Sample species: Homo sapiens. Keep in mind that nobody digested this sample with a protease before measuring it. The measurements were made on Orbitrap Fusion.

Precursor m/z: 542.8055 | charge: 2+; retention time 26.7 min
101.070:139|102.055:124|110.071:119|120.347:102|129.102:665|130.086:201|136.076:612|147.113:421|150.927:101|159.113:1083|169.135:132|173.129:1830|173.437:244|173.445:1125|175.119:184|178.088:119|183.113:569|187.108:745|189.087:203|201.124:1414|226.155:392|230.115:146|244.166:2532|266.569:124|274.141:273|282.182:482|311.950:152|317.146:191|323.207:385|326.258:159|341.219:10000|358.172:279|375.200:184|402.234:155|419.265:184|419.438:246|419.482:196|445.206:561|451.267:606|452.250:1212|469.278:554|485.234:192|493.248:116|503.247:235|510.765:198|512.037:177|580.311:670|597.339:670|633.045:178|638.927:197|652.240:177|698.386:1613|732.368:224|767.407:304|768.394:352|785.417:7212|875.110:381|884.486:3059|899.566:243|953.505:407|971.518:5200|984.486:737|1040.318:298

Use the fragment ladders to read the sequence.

The neutral mass of the precursor (m/z 542.8055, 2+) is 1083.596 Da.

The y series is read from the C-terminus and starts from water plus a proton (19.018):
y1 147.113: +128.095 = K
y2 244.166: +97.053 = P
y3 341.219: +97.053 = P
y4 469.278: +128.059 = Q
y5 597.339: +128.061 = Q
y6 698.386: +101.047 = T
y7 785.417: +87.031 = S
y8 884.486: +99.069 = V
y9 971.518: +87.032 = S
From the final y ion to the full peptide (MH+): 113.09 = L/I

For the matched peptide, ISVSTQQPPK, the calculated mass is 1083.592 Da. The ladders do not distinguish L from I.

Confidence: near certain
Fragment annotation: 147.113 = y1; 244.166 = y2; 341.219 = y3; 469.278 = y4; 597.339 = y5; 698.386 = y6; 785.417 = y7; 884.486 = y8; 971.518 = y9; 201.124 = b2; 129.102 = y1-H2O; 130.086 = y1-NH3; 226.155 = y2-H2O; 323.207 = y3-H2O; 451.267 = y4-H2O; 452.250 = y4-NH3; 580.311 = y5-NH3; 767.407 = y7-H2O; 768.394 = y7-NH3; 953.505 = y9-H2O; 183.113 = b2-H2O; 282.182 = b3-H2O; 173.129 = a2; 159.113 = int(SV-CO); 187.108 = int(SV); 189.087 = int(ST); 230.115 = int(TQ); 274.141 = int(SVS); 317.146 = int(STQ); 358.172 = int(TQQ); 445.206 = int(STQQ); 101.070 = imm. Q